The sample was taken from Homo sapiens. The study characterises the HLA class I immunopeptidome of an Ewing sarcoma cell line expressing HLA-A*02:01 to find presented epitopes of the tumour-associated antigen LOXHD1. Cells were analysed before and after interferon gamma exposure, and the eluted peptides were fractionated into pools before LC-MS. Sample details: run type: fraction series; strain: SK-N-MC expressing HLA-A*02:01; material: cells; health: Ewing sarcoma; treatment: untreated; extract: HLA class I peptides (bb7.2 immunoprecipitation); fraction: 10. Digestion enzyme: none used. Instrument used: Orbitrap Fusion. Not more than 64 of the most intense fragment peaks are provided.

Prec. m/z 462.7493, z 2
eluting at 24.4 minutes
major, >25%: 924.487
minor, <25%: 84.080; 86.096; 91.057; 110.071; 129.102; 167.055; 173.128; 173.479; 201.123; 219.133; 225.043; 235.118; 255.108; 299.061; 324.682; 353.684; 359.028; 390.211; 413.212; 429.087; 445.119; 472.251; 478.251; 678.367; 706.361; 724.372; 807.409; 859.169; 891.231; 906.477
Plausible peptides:
#1 SLDRPHTV (95%)
Elemental formula: C39H65N13O13; Monoisotopic mass: 923.4825 Da; Intensity explained: 68%; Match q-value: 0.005; Protein match: Transducin beta-like protein 3 (TBL3, Q12788); Location: 675-682; Organism: Homo sapiens
Explained peaks:
- imm L/I, 86.096
- imm H, 110.071
- a2, 173.128
- b2, 201.123
- y2, 219.133
- b6++, 353.684
- b4, 472.251
- a6, 678.367
- b6, 706.361
- y6, 724.372
- b7, 807.409
- p, 924.487